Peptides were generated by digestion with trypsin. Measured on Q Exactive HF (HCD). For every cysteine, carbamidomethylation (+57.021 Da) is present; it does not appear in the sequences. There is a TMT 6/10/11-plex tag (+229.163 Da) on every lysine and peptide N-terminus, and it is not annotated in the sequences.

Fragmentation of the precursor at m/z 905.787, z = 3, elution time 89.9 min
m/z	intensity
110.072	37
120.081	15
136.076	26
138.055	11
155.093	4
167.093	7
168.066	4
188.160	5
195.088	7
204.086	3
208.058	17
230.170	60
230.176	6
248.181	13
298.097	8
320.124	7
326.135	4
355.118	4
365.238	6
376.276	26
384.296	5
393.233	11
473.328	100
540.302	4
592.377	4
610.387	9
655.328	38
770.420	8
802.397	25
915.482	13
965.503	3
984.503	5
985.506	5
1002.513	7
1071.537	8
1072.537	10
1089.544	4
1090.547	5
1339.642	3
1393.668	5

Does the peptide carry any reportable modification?
No, nothing to report.

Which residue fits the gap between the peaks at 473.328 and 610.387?
The spacing of 137.059 matches histidine (H), whose residue mass is 137.059.

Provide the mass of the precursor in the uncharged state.
2714.339 Da. Working: subtract the proton mass 1.00728 from the m/z, then multiply by 3.

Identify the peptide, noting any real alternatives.
YFDFLSSYSAVNQGHCHPK - confident

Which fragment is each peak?
- y1+, 376.276
- y2+, 473.328
- y3+, 610.387
- y4+, 770.420
- b1+, 393.233
- b2+, 540.302
- b3+, 655.328
- b4+, 802.397
- b5+, 915.482
- b6+, 1002.513
- b7+, 1089.544
- b9+, 1339.642
- y3-H2O+, 592.377
- b6-H2O+, 984.503
- b7-H2O+, 1071.537
- a1+, 365.238
- internal-GH-CO, 167.093
- internal-GH, 195.088
- internal-HC, 298.097
- internal-GHC, 355.118
- immonium H, 110.072
- immonium F, 120.081
- immonium Y, 136.076
- whole tag, 230.170
- b6-H2O+ isotope, 985.506
- b7-H2O+ isotope, 1072.537
- b7+ isotope, 1090.547

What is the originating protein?
Ornithine aminotransferase, mitochondrial (OAT, P04181), residues 78 to 96.